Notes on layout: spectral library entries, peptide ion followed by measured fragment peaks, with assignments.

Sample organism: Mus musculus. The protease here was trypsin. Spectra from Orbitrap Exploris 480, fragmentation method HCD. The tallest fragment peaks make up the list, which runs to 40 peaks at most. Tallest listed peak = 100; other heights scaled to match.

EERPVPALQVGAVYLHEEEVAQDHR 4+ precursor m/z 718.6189
116.0706=34
129.1022=15
136.0757=11 "Y immonium"
159.0918=14
175.1192=12 "y1"
221.1288=20
249.1249=12
312.1782=38 "y2"
390.2061=12 "b7^2"
426.1767=12
446.7482=17 "b8^2"
510.7861=19
560.2676=24
611.3140=30 "b5"
625.2798=15 "y10^2"
626.2996=12 "y5"
654.9905=11
709.3426=26
709.8438=33
744.4615=36
752.4103=14
763.3483=18 "y12^2"
779.3981=82 "b7"
848.4109=15 "y14^2"
848.9096=18 "y14^2+i"
876.9211=100 "y15^2"
880.4067=22
892.4904=49 "b8"
914.5682=21
926.4543=55 "y16^2"
981.9694=20 "y17-NH3^2"
990.4880=12 "y17^2"
1020.5436=39 "b9"
1074.5823=14
1112.4977=13 "y9"
1179.5704=12
1188.6416=15
1208.5841=34
1249.5574=20 "y10"
1321.6677=18
How sure: 99%

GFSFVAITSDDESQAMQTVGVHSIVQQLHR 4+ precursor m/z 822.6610
120.0810=54 "F immonium"
157.1339=27 "internal-AI-CO"
175.1190=29 "y1"
177.1026=39 "a2"
185.1284=22 "internal-AI"
205.0977=24 "b2"
235.1082=19 "internal-FS"
272.1719=25
274.1186=23 "b3-H2O"
292.1299=34 "b3"
419.1410=17 "internal-TSDD"
421.1881=30 "b4-H2O"
538.2686=18 "b5"
559.3157=19 "y9^2"
609.3024=26 "b6"
637.3611=42 "y11^2"
686.8937=27 "y12^2"
722.3845=19 "b7"
737.4190=58 "y13^2"
780.4510=19 "y6"
792.9382=39 "y14-NH3^2"
801.4525=54 "y14^2"
850.4096=20
856.4225=25
866.9700=99 "y15^2"
902.4879=100 "y16^2"
958.0049=22 "y17-NH3^2"
966.5201=34 "y17^2"
980.5645=24 "y8"
1010.0323=64 "y18^2"
1011.5146=25
1074.5653=31 "y19^2"
1094.5071=21
1117.6230=27 "y9"
1132.0746=30 "y20^2"
1189.5873=31 "y21^2"
1233.0953=37 "y22^2"
1273.7169=22 "y11"
1274.6862=18
1283.6101=45 "y23^2"
How sure: 99%

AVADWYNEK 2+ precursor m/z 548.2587
110.0713=20
120.0809=45
127.0867=20
129.1021=31 "y1-H2O"
136.0759=18 "Y immonium"
143.1179=83 "a2"
147.1129=30 "y1"
166.0612=21
171.1131=43 "b2"
173.1285=64
175.0900=21
176.1067=15
201.1237=15
203.0848=19
221.1283=21
223.1553=25
231.1130=15
233.1289=22
234.1237=18
251.1504=83
302.1506=15
307.1434=25
364.2343=23
445.7229=18
448.7126=100
491.7806=36
636.3021=47
675.3676=16
676.3699=20
710.3014=28
732.4093=36
739.3396=19 "y5"
799.3665=48
823.3870=14
845.4881=64
846.4807=58
854.3653=20 "y6"
894.4227=40
896.4185=57
925.4050=60 "y7"
How sure: 99%

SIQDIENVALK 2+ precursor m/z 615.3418
110.0712=20
120.0813=14
129.1023=18 "y1-H2O"
130.0866=15 "y1-NH3"
136.0759=23
147.1130=25 "y1"
173.1286=100 "a2"
175.1194=14
199.1805=24
200.1397=12
201.1234=43 "b2"
217.0820=15
227.1763=15
244.0928=17
255.1461=23
272.1716=17
331.2353=13 "y3"
442.2776=50
506.2777=41 "y9-H2O^2"
513.3153=56
514.3171=67
544.3521=13 "y5"
612.3839=44
613.3864=56
673.3906=28 "y6"
726.4737=17
753.3750=13
770.3041=15
774.4023=15
786.4750=21 "y7"
899.3549=18
901.5090=41 "y8"
968.3764=12
1002.5187=15
1012.5328=22 "y9-NH3"
1029.5624=37 "y9"
1098.4075=15
1115.4272=38
1116.4318=41
1229.5139=14
How sure: 99%